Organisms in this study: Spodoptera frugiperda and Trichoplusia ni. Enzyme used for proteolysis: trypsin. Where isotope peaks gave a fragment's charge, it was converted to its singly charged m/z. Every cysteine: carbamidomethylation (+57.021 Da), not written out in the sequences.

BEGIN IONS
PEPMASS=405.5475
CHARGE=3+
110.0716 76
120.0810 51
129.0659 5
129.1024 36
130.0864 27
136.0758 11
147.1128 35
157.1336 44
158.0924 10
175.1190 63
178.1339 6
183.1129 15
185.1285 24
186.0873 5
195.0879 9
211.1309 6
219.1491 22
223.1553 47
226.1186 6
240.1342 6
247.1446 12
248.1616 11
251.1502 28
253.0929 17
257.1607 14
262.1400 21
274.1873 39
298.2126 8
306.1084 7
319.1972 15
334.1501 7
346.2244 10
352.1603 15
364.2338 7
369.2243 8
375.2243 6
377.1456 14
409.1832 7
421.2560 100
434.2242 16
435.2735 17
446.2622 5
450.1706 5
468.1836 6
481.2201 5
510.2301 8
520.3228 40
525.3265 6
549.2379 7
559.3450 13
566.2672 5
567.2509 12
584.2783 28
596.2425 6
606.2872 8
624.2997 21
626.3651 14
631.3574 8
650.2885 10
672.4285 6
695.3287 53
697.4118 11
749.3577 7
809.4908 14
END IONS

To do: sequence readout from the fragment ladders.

Precursor m/z = 405.5475, charge = 3+, neutral mass = 1213.621 Da.

y ladder as read from the C-terminus, with water plus a proton (19.018) as the base:
y1 175.1190: +156.1012 = R
y2 274.1873: +99.0683 = V
y3 421.2560: +147.0687 = F
y4 520.3228: +99.0668 = V
Last y ion to MH+: 694.31 = a stretch that the mass alone does not identify

From the N-terminus, the b series, with one proton (1.007) as its origin:
b ion 352.1603: +351.1530 = a stretch that the mass alone does not identify
b ion 409.1832: +57.0229 = G
b ion 510.2301: +101.0469 = T
b ion 567.2509: +57.0208 = G

Between the cleavages of b 567.2509 and y 520.3228, by the precursor mass: 128.06 = Q

Combined: [351.1530 Da]GTGQVFVR. These steps give only the mass of each gap.

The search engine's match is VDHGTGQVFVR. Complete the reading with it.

VDH weighs 351.154, for the gap of 351.1530.
Whole peptide: calculated 1213.620 Da, measured 1213.621.

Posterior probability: 99%
Peak assignments: 175.1190 = y1, 274.1873 = y2, 421.2560 = y3, 211.1309 = y3²⁺, 520.3228 = y4, 352.1603 = b3, 409.1832 = b4, 510.2301 = b5, 567.2509 = b6, 158.0924 = y1-NH3, 257.1607 = y2-NH3, 631.3574 = y5-NH3, 334.1501 = b3-H2O, 549.2379 = b6-H2O, 110.0716 = imm(H), 120.0810 = imm(F)